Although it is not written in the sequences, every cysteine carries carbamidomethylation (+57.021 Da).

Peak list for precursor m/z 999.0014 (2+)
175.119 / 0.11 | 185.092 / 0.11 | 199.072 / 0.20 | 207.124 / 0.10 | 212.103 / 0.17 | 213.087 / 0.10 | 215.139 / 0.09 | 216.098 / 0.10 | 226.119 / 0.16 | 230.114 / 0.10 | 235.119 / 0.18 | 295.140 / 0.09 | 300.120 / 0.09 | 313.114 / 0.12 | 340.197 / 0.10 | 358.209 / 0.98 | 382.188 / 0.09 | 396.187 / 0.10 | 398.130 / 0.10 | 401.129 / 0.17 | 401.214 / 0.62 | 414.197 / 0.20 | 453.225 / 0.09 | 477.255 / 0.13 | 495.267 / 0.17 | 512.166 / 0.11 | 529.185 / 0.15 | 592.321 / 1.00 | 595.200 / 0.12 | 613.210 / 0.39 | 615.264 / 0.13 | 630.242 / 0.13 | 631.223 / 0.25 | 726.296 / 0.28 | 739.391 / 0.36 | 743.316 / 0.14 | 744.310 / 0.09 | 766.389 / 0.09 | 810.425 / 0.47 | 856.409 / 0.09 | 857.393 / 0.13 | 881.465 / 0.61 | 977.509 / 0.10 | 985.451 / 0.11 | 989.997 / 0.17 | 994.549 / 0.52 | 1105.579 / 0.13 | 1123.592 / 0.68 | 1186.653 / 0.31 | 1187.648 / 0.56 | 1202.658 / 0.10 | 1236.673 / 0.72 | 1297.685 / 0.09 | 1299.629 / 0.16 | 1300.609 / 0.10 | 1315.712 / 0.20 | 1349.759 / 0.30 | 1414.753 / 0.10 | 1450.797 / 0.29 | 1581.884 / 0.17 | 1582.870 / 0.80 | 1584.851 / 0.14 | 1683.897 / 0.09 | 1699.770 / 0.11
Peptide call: QSDSETLLELAAFPHPNK 0.99
Mods: none
Formula: C88H137N23O30
Calculated mass: 1995.9902 Da
Precursor mass error: -1.0 ppm
Intensity explained: 60%
Bonds covered: 12 of 17
Neutral mass: 1995.988 Da
Ions assigned:
m/z 592.321: y5
m/z 358.209: y3
m/z 1236.673: y11
m/z 1123.592: y10
m/z 881.465: y8
m/z 994.549: y9
m/z 810.425: y7
m/z 739.391: y6
m/z 1349.759: y12
m/z 1450.797: y13
m/z 631.223: b6-NH3
m/z 199.072: b2-NH3
m/z 235.119: PH internal
m/z 989.997: parent-H2O++
m/z 212.103: PN internal
m/z 401.129: b4-NH3
m/z 495.267: y4
m/z 529.185: b5-H2O
m/z 743.316: b7-H2O
m/z 477.255: y4-H2O
m/z 630.242: b6-H2O
m/z 1105.579: y10-H2O
m/z 857.393: b8-NH3
m/z 313.114: b3-H2O
m/z 985.451: b9-H2O
m/z 340.197: y3-H2O
m/z 216.098: b2
m/z 207.124: PH-CO internal
m/z 215.139: TL internal
m/z 744.310: b7-NH3
m/z 382.188: FPH internal
m/z 453.225: AFPH internal
m/z 856.409: b8-H2O

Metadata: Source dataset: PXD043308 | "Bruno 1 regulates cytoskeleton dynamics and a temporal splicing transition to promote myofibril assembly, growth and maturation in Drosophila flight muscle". The sample was obtained from Drosophila melanogaster. Sample details: material: flight muscle. The peptides come from proteins digested with trypsin. Spectra were recorded on Q Exactive HF using HCD fragmentation.